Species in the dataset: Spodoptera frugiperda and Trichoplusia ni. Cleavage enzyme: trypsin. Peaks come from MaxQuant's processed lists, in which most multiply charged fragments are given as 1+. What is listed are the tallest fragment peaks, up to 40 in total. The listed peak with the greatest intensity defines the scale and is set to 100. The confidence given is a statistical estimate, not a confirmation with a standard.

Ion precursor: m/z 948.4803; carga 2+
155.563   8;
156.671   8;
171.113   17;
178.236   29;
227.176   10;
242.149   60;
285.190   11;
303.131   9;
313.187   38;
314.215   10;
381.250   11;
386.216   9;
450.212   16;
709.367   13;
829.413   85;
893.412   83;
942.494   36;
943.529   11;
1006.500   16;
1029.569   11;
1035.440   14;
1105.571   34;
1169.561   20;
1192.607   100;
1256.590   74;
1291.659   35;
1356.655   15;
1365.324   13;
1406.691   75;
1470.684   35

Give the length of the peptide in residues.
19 residues long.

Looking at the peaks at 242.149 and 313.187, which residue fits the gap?
With a residue mass of 71.037, alanine (A) matches the gap of 71.038.

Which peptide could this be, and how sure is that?
GLAALDVSYLGALSDAGM[+15.9949]R
Reliability: very high, 99%

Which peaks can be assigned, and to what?
  171.113 b2+
  242.149 b3+
  285.190 a4+
  313.187 b4+
  386.216 y4-CH4SO+
  450.212 y4+
  829.413 y9-CH4SO+
  893.412 y9+
  942.494 y10-CH4SO+
  1006.500 y10+
  1169.561 y11+
  1256.590 y12+
  1291.659 y13-CH4SO+
  1406.691 y14-CH4SO+
  1470.684 y14+

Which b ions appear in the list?
b2, b3 and b4.